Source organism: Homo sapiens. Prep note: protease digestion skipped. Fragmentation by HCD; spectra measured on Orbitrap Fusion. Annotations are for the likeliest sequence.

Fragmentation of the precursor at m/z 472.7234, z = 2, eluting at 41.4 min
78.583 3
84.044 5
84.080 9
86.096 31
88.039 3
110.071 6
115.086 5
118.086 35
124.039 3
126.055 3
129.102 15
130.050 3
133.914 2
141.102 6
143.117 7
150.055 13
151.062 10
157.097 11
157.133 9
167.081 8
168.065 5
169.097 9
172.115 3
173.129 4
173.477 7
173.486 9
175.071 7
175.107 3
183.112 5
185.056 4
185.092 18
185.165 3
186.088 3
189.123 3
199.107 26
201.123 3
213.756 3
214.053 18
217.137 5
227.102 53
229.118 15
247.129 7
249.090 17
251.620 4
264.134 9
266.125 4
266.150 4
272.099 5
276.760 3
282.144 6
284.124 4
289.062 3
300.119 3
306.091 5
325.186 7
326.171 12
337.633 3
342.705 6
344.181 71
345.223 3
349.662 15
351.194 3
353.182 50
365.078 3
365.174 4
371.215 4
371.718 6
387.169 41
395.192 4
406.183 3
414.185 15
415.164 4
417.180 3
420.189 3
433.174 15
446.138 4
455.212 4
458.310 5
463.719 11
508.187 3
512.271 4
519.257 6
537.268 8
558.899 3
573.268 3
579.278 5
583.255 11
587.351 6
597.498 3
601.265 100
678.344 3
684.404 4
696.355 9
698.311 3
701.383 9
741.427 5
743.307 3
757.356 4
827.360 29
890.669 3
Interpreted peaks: 84.04 E-H2O immonium, 118.09 y1, 185.09 b2-CH4SO, 229.12 y2-H2O, 247.13 y2, 249.09 b2, 266.15 internal-PAP, 282.14 b3-CH4SO, 326.17 y3-H2O, 344.18 y3, 353.18 internal-PSPA, 395.19 internal-PAPE, 415.16 b4-H2O, 433.17 b4, 463.72 precursor-H2O²⁺, 512.27 y5, 537.27 b6-CH4SO, 573.27 a6, 579.28 internal-PSPAPE, 583.26 b6-H2O, 601.27 b6, 678.34 y7-H2O, 696.36 y7, 698.31 b7, 827.36 b8
Assignment: TM[+15.9949]PSPAPEV, very strong
Monoisotopic mass: 943.4321 Da
Intensity explained: 46%
Species: Homo sapiens
Order taken from the database: T1-M2, P3-S4, P5-A6